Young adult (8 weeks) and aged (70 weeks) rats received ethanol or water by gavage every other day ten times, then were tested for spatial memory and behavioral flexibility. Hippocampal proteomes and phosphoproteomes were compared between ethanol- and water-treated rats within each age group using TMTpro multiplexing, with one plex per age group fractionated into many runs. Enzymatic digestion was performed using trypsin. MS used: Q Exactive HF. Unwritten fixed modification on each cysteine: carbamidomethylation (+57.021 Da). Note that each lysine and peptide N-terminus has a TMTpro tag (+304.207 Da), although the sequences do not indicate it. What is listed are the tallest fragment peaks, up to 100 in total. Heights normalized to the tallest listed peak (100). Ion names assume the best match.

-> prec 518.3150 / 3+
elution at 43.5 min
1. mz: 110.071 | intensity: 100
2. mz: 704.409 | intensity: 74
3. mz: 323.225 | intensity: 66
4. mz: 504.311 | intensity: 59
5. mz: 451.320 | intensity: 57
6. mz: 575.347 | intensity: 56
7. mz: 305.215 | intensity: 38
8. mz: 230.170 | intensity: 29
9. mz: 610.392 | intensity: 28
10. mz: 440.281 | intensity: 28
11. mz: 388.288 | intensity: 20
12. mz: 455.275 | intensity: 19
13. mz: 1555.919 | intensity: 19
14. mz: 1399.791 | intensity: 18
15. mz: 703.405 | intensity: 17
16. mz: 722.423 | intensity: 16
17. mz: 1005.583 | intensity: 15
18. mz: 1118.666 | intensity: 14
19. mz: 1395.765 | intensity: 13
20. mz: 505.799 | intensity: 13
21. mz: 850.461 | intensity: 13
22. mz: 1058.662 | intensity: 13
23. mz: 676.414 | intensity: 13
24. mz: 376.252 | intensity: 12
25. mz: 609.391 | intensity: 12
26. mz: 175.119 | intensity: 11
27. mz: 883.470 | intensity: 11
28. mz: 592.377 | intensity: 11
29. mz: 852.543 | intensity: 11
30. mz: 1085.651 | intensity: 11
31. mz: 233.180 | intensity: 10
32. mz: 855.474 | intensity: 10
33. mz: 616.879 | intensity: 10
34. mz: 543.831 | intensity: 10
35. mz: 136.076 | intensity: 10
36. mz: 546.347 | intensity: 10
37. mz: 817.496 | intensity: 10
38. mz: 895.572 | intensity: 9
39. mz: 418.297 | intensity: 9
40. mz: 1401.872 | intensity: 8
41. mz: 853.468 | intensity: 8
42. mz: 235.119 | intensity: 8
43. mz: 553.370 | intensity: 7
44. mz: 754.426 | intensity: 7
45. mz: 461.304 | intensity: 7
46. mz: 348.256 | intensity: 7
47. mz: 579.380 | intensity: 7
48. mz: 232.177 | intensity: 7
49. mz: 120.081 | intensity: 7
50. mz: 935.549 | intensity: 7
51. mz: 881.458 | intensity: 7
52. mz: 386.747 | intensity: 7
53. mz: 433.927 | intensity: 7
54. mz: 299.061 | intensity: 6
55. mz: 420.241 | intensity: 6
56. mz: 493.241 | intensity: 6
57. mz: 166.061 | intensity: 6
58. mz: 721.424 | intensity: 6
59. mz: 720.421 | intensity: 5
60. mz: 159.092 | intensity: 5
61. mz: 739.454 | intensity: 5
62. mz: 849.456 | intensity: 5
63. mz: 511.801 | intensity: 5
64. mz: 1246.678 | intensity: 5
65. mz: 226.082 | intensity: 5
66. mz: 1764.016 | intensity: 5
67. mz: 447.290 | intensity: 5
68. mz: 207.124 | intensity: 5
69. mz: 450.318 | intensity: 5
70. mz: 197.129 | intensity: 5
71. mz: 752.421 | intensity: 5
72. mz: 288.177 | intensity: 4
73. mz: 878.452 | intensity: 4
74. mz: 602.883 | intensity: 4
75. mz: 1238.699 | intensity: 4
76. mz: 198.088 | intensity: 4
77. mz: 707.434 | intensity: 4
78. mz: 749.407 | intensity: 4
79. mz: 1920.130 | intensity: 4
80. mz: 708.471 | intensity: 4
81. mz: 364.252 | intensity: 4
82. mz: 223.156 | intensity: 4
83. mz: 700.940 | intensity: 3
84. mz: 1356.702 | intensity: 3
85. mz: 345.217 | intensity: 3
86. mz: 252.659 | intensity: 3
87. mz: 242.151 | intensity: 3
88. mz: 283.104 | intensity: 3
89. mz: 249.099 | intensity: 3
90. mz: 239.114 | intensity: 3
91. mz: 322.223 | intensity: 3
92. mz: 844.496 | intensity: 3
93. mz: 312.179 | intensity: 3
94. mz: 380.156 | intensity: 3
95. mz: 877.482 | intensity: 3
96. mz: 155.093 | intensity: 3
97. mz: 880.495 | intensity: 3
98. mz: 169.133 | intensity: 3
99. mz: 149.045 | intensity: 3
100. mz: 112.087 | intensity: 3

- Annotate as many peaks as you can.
  451.320 is y(1); 609.391 is y(3); 376.252 is b(1); 447.290 is b(2); 504.311 is b(3); 575.347 is b(4); 703.405 is b(5); 720.421 is y(4)-NH3; 348.256 is a(1); 305.215 is intact tag

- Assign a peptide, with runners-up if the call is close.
  AAGAQIQGTK (prob. 0.99)

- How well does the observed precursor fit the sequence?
  With a calculated m/z of 518.3149, the error comes to +0.1 ppm.